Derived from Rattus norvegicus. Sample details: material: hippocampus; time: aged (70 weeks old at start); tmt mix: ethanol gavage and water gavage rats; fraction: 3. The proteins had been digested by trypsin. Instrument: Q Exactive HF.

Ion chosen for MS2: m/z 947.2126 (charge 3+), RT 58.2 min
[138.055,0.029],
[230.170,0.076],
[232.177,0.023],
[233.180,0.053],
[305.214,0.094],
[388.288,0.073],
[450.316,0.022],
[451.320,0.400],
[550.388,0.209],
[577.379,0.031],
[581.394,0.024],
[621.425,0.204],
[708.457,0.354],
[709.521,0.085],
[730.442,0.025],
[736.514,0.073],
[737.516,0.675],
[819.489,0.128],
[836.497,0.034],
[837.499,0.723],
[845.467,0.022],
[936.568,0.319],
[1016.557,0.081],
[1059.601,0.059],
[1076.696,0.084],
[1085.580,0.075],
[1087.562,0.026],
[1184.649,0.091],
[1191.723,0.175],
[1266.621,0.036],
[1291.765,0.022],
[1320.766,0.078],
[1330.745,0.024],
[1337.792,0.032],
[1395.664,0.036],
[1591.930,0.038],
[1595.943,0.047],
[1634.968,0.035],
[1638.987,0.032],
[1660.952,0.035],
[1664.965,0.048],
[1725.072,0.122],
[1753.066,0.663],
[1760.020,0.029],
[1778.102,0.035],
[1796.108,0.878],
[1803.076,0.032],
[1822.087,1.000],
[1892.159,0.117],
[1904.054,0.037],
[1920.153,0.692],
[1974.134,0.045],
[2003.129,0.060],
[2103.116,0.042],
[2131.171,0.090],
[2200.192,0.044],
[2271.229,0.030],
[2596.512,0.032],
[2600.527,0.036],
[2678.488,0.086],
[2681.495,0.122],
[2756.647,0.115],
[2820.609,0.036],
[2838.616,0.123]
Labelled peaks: intact tag 305.214; y1 451.320; y2 550.388; y3 621.425; y4 708.457; a1 709.521; b1 737.516; y5-18 819.489; y5 837.499; y6 936.568; PLEDEK(tmtpro) internal 1016.557; b4 1076.696; y7 1087.562; b5 1191.723; b6 1320.766; a7 1725.072; b7 1753.066; b8 1904.054; b9 2003.129; y13 2103.116
Call: (tmtpro)-K(tmtpro)PLEDEK(tmtpro)C(triox)VESAVK(tmtpro)
Estimated confidence: 90%
Molecular formula: C99[13C]28H215N21[15N]8O39S
Mass error: +0.2 ppm
Explained intensity: 50%
Cleavages seen: 11 of 13
Stretches of unproven order: P2-E4